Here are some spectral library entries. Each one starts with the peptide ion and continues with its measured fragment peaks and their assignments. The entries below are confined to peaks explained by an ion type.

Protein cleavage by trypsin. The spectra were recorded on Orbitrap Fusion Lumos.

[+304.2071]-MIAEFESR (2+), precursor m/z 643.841
<120.08, 21> imm F
<175.12, 51> y1
<262.15, 100> y2
<305.21, 23> whole tag
<436.26, 40> b1
<521.35, 12> a2
<538.26, 54> y4
<549.34, 21> b2
<620.37, 29> b3
<634.83, 12> parent-H2O 2+
<738.34, 20> y6
<749.42, 69> b4
<851.42, 30> y7
<896.48, 24> b5
<1025.53, 31> b6
Match probability: 99%